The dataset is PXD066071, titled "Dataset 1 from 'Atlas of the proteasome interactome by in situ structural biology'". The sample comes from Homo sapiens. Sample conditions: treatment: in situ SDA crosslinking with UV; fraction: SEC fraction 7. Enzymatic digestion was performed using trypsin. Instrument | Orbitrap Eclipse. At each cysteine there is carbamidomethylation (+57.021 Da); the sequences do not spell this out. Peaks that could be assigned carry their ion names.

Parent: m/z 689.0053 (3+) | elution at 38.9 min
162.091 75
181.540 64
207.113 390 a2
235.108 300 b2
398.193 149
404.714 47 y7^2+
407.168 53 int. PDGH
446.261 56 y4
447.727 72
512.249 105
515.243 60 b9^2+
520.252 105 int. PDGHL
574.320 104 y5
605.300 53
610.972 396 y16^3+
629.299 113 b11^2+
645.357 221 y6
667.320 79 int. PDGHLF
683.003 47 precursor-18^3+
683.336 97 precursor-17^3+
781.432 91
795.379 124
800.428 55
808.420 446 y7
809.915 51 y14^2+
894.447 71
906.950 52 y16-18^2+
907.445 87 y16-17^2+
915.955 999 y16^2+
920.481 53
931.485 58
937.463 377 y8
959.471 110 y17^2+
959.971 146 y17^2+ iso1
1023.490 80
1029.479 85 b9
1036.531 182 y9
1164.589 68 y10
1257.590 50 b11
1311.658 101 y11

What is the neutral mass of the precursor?
M = (m/z − 1.00728) × 3 = 2063.994 Da.

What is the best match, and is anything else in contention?
FSPDGHLFQVEYAQEAVK
Assignment confidence: 99%